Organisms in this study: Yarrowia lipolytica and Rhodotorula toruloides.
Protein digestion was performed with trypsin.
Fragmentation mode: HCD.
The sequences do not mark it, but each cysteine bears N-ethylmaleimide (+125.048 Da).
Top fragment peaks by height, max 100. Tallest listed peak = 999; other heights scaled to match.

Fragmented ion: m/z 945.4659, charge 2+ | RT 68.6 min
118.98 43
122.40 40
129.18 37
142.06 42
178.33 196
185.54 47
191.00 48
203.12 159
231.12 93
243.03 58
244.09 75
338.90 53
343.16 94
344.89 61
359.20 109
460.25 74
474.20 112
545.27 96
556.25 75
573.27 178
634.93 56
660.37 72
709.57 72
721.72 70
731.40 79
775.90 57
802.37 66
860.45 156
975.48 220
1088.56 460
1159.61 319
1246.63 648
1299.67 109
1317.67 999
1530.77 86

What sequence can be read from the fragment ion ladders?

The precursor m/z of 945.4659 at charge 2+ translates to a neutral mass of 1888.917 Da.

From the C-terminus, the y series, with water plus one proton (19.018) as its origin:
y(n) 359.20: +340.18 = a gap of unknown composition
y(n) 460.25: +101.05 = T
y(n) 660.37: +200.12 = a gap consistent with L/I + S, or T + V
y(n) 731.40: +71.03 = A
y(n) 860.45: +129.05 = E
y(n) 975.48: +115.03 = D
y(n) 1088.56: +113.08 = L/I
y(n) 1159.61: +71.05 = A
y(n) 1246.63: +87.02 = S
y(n) 1317.67: +71.04 = A
y(n) 1530.77: +213.10 = a gap consistent with N + V
Intact peptide (MH+) less the final y ion: 359.15 = a gap of unknown composition

b series from the N-terminal end, starting value H+ (1.007):
b2 231.12: +230.11 = a gap consistent with M + V
b4 474.20: +243.08 = a gap consistent with D + Q, or E + N
b5 573.27: +99.07 = V
b(n) 802.37: +229.10 = a gap consistent with Q + T

Across the two ladders, b 231.12 to the complement of y 1530.77: 129.04 = E
Across the two ladders, b 474.20 to the complement of y 1530.77: 114.04 = N

Combined: <230.11>ENVASALDEA<200.12>T<340.18>. These steps give only the mass of each gap. I and L are not distinguished.

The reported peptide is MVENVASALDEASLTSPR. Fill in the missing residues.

MV weighs 230.109, for the gap of 230.11.
SL weighs 200.116, for the gap of 200.12.
SPR weighs 340.186, for the gap of 340.18.
The whole peptide comes to 1888.920 Da, against 1888.917 measured.

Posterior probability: 99%
Assigned peaks: a2 203.12, b2 231.12, int. EN 244.09, int. VEN 343.16, y3 359.20, y4 460.25, b4 474.20, b5-NH3 556.25, b5 573.27, y6 660.37, y7 731.40, b8 802.37, y8 860.45, y9 975.48, y10 1088.56, y11 1159.61, y12 1246.63, y13-H2O 1299.67, y13 1317.67, y15 1530.77